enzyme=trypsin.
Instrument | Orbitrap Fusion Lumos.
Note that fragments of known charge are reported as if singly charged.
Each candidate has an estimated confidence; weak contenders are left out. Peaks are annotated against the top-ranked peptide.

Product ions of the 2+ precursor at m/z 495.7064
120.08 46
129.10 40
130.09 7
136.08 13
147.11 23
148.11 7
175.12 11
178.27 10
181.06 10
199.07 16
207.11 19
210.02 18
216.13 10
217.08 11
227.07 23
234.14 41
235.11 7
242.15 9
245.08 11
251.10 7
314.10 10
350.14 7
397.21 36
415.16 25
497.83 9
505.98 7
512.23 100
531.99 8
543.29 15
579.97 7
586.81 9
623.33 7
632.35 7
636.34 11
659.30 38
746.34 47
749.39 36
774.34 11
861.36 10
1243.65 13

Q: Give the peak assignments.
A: y1 147.11, y2 234.14, y3 397.21, y4 512.23, y5 659.30, y6 746.34, y7 861.36, b2 245.08, y1-H2O 129.10, y1-NH3 130.09, y2-H2O 216.13, b2-H2O 227.07, b3-H2O 314.10, a2 217.08, int(SF-CO) 207.11, int(SF) 235.11, int(YS) 251.10, int(DSF) 350.14, immonium F 120.08, immonium Y 136.08

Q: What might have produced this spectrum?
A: EDSFDYSK
Probability: 99%

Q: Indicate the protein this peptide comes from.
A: Tight junction protein 2 (Tjp2, Q9Z0U1), residues 986 to 993.

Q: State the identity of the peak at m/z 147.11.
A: Assignment for m/z 147.11: y1, i.e. the last residue (K), charge 1+.

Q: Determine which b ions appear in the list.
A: b2.

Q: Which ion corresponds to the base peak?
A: For m/z 512.23, the assignment is y4: the last 4 residues (DYSK), charge 1+.